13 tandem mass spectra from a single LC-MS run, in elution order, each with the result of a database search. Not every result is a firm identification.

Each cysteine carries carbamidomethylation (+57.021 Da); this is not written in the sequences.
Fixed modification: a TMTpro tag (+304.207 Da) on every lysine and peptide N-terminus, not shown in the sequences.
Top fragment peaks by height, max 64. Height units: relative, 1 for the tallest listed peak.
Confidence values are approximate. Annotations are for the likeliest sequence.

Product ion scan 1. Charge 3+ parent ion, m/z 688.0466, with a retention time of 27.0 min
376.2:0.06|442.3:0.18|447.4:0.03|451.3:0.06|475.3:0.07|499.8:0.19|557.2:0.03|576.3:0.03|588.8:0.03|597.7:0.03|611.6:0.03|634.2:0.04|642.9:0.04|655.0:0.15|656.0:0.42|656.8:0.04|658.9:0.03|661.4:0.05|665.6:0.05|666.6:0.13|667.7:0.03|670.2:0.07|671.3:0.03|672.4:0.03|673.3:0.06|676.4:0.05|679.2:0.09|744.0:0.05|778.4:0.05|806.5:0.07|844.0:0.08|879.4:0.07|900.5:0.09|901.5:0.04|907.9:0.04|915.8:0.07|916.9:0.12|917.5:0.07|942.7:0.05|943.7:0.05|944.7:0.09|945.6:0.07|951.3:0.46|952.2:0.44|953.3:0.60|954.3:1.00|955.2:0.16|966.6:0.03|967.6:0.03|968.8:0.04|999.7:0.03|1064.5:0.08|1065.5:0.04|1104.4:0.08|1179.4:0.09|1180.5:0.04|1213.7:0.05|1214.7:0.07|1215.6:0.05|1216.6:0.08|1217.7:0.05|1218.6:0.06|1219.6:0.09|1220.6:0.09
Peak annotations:
y1	451.3
y2++	442.3
y3++	499.8
y7++	642.9
y9++	744.0
y11++	844.0
b1	376.2
b2	447.4
b3	576.3
b5	778.4
b8++	475.3
b9	1064.5
b10	1179.4
b11++	806.5
b4-H2O	673.3
b9 M+1	1065.5
b10 M+1	1180.5
Interpretation: AAEDSGGGDDKK [0.90]

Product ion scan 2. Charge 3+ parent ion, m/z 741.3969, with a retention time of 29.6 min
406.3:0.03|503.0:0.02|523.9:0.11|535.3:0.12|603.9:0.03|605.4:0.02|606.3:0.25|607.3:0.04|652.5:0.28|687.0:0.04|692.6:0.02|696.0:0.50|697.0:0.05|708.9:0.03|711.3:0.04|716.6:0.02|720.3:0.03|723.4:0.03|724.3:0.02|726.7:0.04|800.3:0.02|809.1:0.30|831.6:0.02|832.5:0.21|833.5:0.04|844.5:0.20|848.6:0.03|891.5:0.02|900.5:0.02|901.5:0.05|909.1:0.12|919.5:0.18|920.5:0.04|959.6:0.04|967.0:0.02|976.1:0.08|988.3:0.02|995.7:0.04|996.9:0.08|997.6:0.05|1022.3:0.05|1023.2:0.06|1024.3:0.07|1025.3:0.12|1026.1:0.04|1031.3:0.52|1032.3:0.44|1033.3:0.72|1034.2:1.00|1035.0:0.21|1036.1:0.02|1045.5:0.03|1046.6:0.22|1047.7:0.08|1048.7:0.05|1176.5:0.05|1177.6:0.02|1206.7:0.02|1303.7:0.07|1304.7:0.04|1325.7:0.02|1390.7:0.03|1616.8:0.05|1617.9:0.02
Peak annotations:
y5	848.6
y7	1046.6
y7++	523.9
y8	1206.7
y8++	603.9
y9	1303.7
y9++	652.5
y10	1390.7
y10++	696.0
y12	1616.8
y12++	809.1
y13++	844.5
y14++	909.1
b1	406.3
b2	535.3
b3	606.3
b5	832.5
b6	919.5
b8	1176.5
b11++	716.6
b13++	976.1
y5-NH3	831.6
y10-H2O++	687.0
b6-H2O	901.5
b13-H2O++	967.0
a6	891.5
b3 M+1	607.3
b5 M+1	833.5
b6 M+1	920.5
y7 M+1	1047.7
b8 M+1	1177.6
y9 M+1	1304.7
y12 M+1	1617.9
Interpretation: TEAPESPCPTGSKPR [0.99]

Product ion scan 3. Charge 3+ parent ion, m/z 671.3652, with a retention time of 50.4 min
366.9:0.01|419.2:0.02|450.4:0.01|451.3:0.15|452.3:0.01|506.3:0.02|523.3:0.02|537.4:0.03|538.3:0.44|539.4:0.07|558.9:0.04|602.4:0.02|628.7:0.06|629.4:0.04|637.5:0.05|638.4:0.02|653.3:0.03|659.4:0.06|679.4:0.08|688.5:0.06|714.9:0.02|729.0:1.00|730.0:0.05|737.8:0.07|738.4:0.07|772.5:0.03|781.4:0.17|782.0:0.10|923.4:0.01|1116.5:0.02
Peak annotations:
y1	451.3
y2	538.3
y3	637.5
y4	738.4
b1	419.2
b3	629.4
b8	1116.5
b8++	558.9
b9++	602.4
b11++	688.5
b12++	737.8
b13++	781.4
b10-H2O++	628.7
b11-H2O++	679.4
b12-H2O++	729.0
b13-H2O++	772.5
y1 M+1	452.3
y2 M+1	539.4
y3 M+1	638.4
Interpretation: NPLGDDEASATVSK [0.99]

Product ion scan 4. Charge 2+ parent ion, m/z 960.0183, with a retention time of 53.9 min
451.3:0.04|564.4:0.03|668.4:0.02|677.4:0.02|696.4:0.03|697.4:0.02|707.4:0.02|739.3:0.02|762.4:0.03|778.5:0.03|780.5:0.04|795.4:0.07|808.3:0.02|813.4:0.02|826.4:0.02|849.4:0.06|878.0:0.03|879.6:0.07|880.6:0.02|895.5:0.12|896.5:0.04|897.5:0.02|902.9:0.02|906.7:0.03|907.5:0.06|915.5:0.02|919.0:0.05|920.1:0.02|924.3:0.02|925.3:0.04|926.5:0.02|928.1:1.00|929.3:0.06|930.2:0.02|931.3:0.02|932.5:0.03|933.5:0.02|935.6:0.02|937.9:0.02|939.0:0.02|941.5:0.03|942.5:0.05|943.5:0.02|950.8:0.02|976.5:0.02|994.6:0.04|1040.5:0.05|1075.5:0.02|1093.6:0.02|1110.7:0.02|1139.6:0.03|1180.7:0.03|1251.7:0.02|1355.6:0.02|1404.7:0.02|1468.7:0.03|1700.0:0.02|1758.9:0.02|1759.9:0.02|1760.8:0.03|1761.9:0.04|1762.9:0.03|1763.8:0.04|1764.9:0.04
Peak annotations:
y1	451.3
y2	564.4
y4	780.5
y5	879.6
y6	994.6
y8	1180.7
y9	1251.7
b3	668.4
b4	739.3
b5	826.4
b7	1040.5
b8	1139.6
b10	1355.6
b11	1468.7
b5-H2O	808.3
b6-H2O	907.5
y5 M+1	880.6
Interpretation: SM[+15.9949]EASVDVSELK [0.99]

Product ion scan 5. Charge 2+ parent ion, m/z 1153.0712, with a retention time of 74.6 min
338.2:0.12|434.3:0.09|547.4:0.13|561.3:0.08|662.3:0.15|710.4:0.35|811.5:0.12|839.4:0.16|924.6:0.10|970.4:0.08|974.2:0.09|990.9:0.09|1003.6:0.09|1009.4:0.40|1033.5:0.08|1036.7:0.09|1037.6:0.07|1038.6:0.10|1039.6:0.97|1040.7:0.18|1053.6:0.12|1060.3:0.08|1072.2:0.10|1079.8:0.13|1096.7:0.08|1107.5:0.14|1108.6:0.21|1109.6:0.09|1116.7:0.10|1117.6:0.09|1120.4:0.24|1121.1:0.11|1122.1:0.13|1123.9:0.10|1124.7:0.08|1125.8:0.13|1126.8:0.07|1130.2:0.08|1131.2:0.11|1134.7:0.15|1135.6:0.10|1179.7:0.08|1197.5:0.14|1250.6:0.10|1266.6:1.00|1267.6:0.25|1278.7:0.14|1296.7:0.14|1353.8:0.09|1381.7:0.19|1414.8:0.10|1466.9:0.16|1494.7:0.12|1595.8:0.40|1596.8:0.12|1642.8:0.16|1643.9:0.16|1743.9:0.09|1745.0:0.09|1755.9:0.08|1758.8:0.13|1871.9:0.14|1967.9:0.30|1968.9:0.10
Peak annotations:
y2	338.2
y6	839.4
y8	1009.4
y9	1108.6
y11	1266.6
y12	1381.7
y13	1494.7
y15	1758.8
y16	1871.9
b1	434.3
b2	547.4
b4	811.5
b5	924.6
b6	1039.6
b7	1096.7
b8	1197.5
b9	1296.7
b10	1353.8
b11	1466.9
b13	1755.9
b15	1967.9
b8-H2O	1179.7
b9-H2O	1278.7
b3 or y5	710.4
y14 or b12	1595.8
b6 M+1	1040.7
y9 M+1	1109.6
y11 M+1	1267.6
b15 M+1	1968.9
Interpretation: ELYTLDGTVGIECPDYR [0.99]

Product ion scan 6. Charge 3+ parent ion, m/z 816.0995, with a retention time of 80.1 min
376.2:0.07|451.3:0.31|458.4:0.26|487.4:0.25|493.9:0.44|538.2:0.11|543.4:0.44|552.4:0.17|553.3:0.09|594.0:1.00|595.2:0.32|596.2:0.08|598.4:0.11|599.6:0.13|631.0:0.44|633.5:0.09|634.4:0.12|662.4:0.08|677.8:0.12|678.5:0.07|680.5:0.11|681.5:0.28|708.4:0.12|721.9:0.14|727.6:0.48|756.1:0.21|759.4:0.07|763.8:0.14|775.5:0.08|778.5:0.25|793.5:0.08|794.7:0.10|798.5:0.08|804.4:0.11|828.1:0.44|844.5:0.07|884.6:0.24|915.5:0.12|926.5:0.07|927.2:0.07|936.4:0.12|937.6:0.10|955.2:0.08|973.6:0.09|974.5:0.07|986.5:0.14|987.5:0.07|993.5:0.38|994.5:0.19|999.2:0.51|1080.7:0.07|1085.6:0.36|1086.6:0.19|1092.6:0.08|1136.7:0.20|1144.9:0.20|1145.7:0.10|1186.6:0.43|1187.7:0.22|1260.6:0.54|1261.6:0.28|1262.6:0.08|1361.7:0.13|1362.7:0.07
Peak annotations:
y4	538.2
y6	708.4
y8	936.4
y9	993.5
y10	1092.6
y12	1260.6
y12++	631.0
y13	1361.7
y13++	681.5
b1	376.2
b3	634.4
b5	844.5
b6	915.5
b6++	458.4
b7	986.5
b7++	493.9
b8	1085.6
b8++	543.4
b9	1186.6
b9++	594.0
b11++	677.8
b12++	727.6
b13++	756.1
b16++	926.5
b17++	955.2
b20++	1136.7
y14-H2O++	721.9
b10-H2O++	633.5
b7 M+1	987.5
y9 M+1	994.5
b8 M+1	1086.6
b9 M+1	1187.7
y12 M+1	1261.6
y13 M+1	1362.7
Interpretation: AEEPLAAVTPAVGLDLGM[+15.9949]DTR [0.99]

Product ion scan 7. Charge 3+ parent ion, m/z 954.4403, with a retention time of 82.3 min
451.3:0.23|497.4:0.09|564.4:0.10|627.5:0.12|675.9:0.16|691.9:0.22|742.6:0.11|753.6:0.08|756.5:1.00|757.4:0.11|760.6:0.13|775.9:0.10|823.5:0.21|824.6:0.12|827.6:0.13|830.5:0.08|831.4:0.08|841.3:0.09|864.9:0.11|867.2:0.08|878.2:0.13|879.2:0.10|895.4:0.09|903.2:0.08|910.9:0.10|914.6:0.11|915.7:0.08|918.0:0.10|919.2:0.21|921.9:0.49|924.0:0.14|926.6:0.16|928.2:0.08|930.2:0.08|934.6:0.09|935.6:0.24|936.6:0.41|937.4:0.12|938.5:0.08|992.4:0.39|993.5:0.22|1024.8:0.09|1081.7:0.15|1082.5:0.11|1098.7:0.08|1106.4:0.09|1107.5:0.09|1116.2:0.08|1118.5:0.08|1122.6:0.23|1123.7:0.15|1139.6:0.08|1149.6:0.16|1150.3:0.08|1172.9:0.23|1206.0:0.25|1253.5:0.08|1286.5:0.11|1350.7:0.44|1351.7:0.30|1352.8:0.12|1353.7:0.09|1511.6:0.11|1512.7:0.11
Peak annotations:
y7	895.4
y8	992.4
y9	1106.4
y11	1350.7
y11++	675.9
b6++	497.4
b9++	691.9
b10	1511.6
b10++	756.5
b13++	935.6
b17++	1172.9
b19++	1286.5
y10++ or b8++	627.5
y10 or b8	1253.5
y11 M+1	1351.7
b10 M+1	1512.7
Interpretation: AHFFADMEEEPFNPDYVEVDR [0.99]

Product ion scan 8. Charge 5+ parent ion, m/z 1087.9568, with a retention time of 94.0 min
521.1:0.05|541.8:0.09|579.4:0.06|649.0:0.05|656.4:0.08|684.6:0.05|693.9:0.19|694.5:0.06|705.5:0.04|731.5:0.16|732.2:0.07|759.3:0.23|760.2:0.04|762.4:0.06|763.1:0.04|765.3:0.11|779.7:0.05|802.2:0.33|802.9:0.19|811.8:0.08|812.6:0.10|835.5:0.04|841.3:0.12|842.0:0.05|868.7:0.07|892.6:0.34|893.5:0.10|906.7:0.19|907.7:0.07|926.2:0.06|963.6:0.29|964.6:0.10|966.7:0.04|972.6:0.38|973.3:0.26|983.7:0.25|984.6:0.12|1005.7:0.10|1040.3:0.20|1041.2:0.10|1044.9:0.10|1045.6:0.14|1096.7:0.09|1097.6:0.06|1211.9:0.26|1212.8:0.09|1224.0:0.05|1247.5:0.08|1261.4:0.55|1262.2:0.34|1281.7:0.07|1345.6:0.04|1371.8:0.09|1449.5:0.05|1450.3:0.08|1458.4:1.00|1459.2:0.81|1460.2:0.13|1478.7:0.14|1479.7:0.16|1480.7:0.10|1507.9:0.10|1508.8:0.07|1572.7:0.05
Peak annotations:
y3	694.5
y10++	906.7
y11++	963.6
y19++	1458.4
y19+++	972.6
y20++	1507.9
y20+++	1005.7
b6++	649.0
b7++	705.5
b8++	762.4
b9++	811.8
b10++	868.7
b11++	926.2
b12++	983.7
b13++	1040.3
b14++	1096.7
b16++	1211.9
b17++	1261.4
Interpretation: EEKDGELNVLDDILTEVPEQDDELYNPESEQDKNEK [0.99]

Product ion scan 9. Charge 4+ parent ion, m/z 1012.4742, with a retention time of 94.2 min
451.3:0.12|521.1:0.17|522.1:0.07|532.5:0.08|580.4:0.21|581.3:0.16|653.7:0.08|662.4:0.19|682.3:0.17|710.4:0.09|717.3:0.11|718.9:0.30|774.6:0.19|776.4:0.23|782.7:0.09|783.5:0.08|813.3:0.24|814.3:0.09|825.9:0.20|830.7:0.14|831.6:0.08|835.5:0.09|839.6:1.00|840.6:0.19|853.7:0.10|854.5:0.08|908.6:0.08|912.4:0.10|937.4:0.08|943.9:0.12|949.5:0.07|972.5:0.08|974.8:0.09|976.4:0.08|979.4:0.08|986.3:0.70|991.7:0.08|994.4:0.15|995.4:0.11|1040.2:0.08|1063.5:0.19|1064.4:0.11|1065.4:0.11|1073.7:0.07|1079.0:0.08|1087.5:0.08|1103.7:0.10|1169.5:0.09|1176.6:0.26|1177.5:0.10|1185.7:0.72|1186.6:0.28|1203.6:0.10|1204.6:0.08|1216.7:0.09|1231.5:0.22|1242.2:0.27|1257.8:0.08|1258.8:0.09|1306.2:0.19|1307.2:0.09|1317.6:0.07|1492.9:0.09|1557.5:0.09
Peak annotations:
y5	581.3
y6	682.3
y7	813.3
y8	912.4
y10	1169.5
y20++	1185.7
y21++	1242.2
y22++	1306.2
y25++	1492.9
b2	580.4
b5	835.5
b6	949.5
b7	1063.5
b7++	532.5
b12++	839.6
b18++	1203.6
y20-H2O++	1176.6
y7 M+1	814.3
b7 M+1	1064.4
Interpretation: FQPTGNNPYLQLPQEDEEDVQMEQVMTDSGFR [0.90]

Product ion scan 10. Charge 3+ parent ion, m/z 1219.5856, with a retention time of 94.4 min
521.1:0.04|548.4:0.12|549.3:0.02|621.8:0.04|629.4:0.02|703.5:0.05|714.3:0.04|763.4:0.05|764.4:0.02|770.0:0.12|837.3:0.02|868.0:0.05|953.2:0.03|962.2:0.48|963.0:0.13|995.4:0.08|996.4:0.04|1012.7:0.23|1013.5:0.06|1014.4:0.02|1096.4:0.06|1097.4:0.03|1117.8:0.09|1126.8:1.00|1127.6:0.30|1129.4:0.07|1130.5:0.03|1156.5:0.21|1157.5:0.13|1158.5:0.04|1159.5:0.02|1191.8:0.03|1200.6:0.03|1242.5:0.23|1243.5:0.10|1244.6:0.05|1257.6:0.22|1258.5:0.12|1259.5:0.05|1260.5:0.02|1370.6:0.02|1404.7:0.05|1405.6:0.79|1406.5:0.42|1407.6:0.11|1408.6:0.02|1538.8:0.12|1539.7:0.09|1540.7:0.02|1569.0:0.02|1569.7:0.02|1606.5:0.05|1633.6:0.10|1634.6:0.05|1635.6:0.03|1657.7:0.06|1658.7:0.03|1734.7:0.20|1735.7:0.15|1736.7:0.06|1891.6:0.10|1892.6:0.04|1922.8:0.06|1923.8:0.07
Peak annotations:
y6	629.4
y10	1156.5
y11	1257.6
y12	1370.6
y14	1538.8
y14++	770.0
y18	1922.8
y18++	962.2
y19++	1012.7
y21++	1126.8
b7	1129.4
b8	1242.5
b9	1405.6
b11	1633.6
b12	1734.7
b15++	995.4
b19++	1200.6
b7 M+1	1130.5
y10 M+1	1157.5
b8 M+1	1243.5
y11 M+1	1258.5
b9 M+1	1406.5
y14 M+1	1539.7
b11 M+1	1634.6
b12 M+1	1735.7
y18 M+1	1923.8
Interpretation: SDSYQEDIYPMTPGTEPALTPDEWLGGINR [0.90]

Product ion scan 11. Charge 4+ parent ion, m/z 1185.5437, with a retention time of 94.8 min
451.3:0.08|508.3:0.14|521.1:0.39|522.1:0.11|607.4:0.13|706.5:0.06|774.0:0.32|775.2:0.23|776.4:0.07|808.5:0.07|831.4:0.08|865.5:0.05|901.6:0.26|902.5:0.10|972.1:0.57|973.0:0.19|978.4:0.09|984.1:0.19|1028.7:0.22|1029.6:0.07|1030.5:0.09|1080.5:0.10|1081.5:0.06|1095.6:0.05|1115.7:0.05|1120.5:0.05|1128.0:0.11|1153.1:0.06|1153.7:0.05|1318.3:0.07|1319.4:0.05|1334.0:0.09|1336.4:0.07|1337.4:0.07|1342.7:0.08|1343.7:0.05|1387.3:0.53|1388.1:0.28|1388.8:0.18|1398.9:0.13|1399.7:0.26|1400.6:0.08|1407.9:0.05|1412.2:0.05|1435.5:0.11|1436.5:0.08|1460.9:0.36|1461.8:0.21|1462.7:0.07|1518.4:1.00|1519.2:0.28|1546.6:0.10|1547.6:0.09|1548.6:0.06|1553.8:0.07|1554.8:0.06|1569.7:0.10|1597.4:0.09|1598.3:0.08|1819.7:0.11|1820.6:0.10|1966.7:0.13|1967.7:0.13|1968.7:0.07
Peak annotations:
y1	451.3
y2	508.3
y3	607.4
y4	706.5
y14++	972.1
y15++	1028.7
y21++	1387.3
y22++	1460.9
y23++	1553.8
y24++	1597.4
b7	1030.5
b11	1546.6
b11++	774.0
b13	1819.7
b14	1966.7
b14++	984.1
b20++	1342.7
b21++	1398.9
y7-H2O	1120.5
a2	521.1
b20-H2O++ or b20-NH3++	1334.0
b11 M+1	1547.6
b13 M+1	1820.6
b14 M+1	1967.7
Interpretation: DEPEPSACEQVSWFPECTTEIPDTQEM[+15.9949]SDWMVVGK [0.50] or DEPEPSACEQVSWFPECTTEIPDTQEMSDWM[+15.9949]VVGK [0.35]
The fragments leave the site open.

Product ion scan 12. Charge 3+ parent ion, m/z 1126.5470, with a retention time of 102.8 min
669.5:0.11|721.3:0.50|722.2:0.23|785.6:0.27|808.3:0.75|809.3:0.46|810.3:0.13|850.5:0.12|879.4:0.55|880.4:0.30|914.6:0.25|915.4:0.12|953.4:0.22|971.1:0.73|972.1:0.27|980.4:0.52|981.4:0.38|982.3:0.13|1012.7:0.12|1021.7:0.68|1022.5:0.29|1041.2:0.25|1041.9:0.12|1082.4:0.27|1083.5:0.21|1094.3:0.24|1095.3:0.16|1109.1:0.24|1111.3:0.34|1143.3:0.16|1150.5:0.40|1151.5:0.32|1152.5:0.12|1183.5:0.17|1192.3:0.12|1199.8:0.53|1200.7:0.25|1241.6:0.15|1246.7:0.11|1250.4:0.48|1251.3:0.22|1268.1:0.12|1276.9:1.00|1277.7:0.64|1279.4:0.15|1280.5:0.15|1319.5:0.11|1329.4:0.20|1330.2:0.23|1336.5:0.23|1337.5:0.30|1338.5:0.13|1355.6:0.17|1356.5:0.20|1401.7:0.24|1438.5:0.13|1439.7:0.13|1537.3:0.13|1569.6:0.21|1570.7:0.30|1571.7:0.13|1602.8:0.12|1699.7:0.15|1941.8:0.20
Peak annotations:
y7	721.3
y8	808.3
y9	879.4
y10	980.4
y12	1150.5
y13	1279.4
y14	1336.5
b6	953.4
b7	1082.4
b8	1183.5
b10	1355.6
b15++	971.1
b16++	1021.7
b19++	1143.3
b20++	1199.8
b21++	1250.4
b23++	1329.4
y14-NH3	1319.5
b16-H2O++	1012.7
y7 M+1	722.2
y8 M+1	809.3
y9 M+1	880.4
y10 M+1	981.4
b7 M+1	1083.5
y12 M+1	1151.5
Interpretation: DVSSFLETTADVEEITGEGLTASGSGDVMR [0.90]

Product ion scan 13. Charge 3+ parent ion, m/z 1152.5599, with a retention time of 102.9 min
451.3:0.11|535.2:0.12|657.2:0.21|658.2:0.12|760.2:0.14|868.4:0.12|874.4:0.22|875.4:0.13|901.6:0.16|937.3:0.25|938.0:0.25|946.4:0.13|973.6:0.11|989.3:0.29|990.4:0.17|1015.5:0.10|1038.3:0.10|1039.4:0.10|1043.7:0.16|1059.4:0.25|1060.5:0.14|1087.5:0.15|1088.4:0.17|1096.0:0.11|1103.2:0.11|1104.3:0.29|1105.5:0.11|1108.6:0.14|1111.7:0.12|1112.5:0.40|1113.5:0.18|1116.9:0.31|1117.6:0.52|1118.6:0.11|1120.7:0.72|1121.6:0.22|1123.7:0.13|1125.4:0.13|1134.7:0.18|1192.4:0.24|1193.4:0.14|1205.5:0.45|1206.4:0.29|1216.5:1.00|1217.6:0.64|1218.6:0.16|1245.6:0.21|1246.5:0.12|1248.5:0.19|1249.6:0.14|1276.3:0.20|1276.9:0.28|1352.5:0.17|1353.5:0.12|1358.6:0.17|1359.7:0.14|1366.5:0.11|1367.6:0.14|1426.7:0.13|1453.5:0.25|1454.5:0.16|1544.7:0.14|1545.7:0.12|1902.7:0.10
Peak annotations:
y5	535.2
y8	874.4
y9	989.3
y10	1104.3
y11	1205.5
y12	1352.5
y13	1453.5
y18++	1015.5
y20++	1120.7
b5	901.6
b7	1087.5
b8	1216.5
b10	1426.7
b14++	937.3
y7-NH3	760.2
b17-H2O++	1116.9
y8 M+1	875.4
y9 M+1	990.4
y10 M+1	1105.5
y11 M+1	1206.4
b8 M+1	1217.6
y12 M+1	1353.5
y13 M+1	1454.5
Interpretation: IELLQDAEPLDFNAETFTDDPLESESGR [0.90]

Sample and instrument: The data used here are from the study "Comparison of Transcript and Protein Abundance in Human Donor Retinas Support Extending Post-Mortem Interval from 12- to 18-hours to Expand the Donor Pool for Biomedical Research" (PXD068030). The material is from Homo sapiens. Recorded for this sample: material: retina (macular punch inferior to fovea); mixed in multiplex: post-mortem interval 12 h and 18 h, 7 donors; fraction: high pH fraction 21% acetonitrile. Peptides were generated by digestion with trypsin. Fragment spectra were generated by CID and measured on Orbitrap Eclipse. Fragment m/z values are accurate only to about 0.5.